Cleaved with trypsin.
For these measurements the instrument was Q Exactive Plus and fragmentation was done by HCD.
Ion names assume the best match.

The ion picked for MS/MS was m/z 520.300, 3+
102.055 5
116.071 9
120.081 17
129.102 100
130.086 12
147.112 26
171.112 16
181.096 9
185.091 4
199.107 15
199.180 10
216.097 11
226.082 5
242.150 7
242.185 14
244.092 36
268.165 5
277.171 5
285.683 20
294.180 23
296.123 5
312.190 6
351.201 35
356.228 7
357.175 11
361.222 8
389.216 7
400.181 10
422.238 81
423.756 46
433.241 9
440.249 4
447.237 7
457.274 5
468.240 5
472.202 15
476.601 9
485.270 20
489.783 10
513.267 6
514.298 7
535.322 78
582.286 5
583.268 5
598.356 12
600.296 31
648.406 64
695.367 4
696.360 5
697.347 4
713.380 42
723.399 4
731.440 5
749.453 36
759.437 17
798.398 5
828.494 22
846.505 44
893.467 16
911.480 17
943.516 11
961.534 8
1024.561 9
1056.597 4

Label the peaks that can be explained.
129.102 [y1-H2O] | 422.238 [y4] | 535.322 [y5] | 648.406 [y6] | 423.756 [y8 2+] | 846.505 [y8] | 713.380 [b6] | 244.092 [internal NE] | 749.453 [y7] | 351.201 [y3] | 147.112 [y1] | 294.180 [y2] | 828.494 [y8-H2O] | 485.270 [b4] | 120.081 [Imm-F] | 911.480 [b8] | 171.112 [internal PT-CO] | 893.467 [b8-H2O] | 199.107 [internal PT] | 472.202 [internal NEID] | 242.185 [b2] | 130.086 [y1-NH3] | 598.356 [b5] | 216.097 [internal NE-CO] | 943.516 [y9-H2O] | 357.175 [internal NEI] | 181.096 [internal PT-H2O] | 1024.561 [b9] | 961.534 [y9] | 389.216 [internal IAGF] | 356.228 [b3] | 514.298 [prec-H2O 3+] | 242.150 [internal IAG] | 447.237 [b8-H2O 2+] | 312.190 [internal PTL] | 226.082 [internal NE-H2O] | 696.360 [b6-NH3] | 268.165 [y5 2+] | 468.240 [b4-NH3] | 457.274 [a4] | 102.055 [Imm-E] | 731.440 [y7-H2O] | 1056.597 [y10-H2O] | 695.367 [b6-H2O] | 723.399 [y13 2+]

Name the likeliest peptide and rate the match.
#1 IKNEIDPTLIAGFK, 99%

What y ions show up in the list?
y1, y2, y3, y4, y5, y6, y7, y8, y9 and y13.

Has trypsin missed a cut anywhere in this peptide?
Yes: after K2 (1 in all).

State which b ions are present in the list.
b2, b3, b4, b5, b6, b8 and b9.

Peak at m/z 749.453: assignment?
That peak, m/z 749.453, is y7: the last 7 residues (TLIAGFK), charge 1+.